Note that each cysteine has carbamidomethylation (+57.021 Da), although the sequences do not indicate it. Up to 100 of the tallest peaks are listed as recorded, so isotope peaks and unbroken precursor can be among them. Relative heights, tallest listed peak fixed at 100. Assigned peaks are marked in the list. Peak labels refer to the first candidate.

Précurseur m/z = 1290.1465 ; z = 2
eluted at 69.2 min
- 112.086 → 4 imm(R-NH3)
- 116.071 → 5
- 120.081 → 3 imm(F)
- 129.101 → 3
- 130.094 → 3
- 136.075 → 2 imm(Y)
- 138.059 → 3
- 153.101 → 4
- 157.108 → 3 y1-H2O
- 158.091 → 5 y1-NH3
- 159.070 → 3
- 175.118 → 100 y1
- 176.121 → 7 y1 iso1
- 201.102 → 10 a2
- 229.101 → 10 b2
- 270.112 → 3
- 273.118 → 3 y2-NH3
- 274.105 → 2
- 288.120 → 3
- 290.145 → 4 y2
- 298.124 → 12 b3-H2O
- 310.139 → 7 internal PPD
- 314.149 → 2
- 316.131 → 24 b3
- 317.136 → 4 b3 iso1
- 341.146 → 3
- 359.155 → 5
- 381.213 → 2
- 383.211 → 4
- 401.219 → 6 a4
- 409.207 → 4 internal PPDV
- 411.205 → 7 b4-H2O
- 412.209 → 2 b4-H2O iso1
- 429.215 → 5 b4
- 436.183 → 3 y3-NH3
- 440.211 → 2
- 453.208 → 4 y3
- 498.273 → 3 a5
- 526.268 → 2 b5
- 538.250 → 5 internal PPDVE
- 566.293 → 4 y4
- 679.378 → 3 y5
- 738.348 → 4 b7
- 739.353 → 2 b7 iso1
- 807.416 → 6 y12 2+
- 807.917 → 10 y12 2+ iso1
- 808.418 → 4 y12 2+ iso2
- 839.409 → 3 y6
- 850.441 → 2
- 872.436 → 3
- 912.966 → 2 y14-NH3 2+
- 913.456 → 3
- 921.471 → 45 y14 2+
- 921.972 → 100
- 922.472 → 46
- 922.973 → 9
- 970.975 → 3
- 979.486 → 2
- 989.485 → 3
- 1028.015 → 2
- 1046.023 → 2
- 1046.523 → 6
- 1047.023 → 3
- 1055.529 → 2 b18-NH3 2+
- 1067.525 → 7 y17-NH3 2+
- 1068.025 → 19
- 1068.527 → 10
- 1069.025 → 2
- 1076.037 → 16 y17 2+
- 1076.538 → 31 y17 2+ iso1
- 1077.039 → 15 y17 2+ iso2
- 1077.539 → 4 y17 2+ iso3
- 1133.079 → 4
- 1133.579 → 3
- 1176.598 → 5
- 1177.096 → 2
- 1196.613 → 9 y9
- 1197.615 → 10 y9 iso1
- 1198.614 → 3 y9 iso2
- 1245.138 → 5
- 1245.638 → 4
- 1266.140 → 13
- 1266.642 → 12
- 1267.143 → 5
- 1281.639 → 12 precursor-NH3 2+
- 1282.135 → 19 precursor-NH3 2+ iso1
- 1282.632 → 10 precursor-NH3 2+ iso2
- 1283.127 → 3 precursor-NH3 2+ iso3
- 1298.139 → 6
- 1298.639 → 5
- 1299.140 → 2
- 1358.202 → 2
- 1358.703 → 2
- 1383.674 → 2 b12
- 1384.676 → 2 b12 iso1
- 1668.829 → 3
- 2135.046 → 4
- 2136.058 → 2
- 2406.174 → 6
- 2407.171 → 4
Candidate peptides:
* PMSLPPDVEFNRPFLCILYDR | 0.99
Mods: only the fixed ones
Formula: C118H179N29O32S2
Calculated monoisotopic mass: 2578.2712 Da
Mass error: +2.8 ppm
Share of listed intensity explained: 57%
Species: Bos taurus
Neutral mass: 2578.278 Da
Order not fixed by the main ion series: P1-M2, P6-D7, V8-E9, F10-R12, P13-L15

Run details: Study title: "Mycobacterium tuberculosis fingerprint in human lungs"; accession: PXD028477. The study covers Homo sapiens and Mycobacterium tuberculosis H37Rv. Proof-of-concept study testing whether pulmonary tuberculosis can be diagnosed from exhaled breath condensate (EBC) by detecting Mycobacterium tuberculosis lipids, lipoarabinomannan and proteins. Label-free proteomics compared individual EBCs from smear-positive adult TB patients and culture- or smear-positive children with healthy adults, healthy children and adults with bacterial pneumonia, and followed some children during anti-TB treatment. Recorded for this sample: material: exhaled breath condensate; extract: total protein, trypsin digest. The protein sample was treated with trypsin for digestion. MS/MS acquired on Q Exactive HF-X.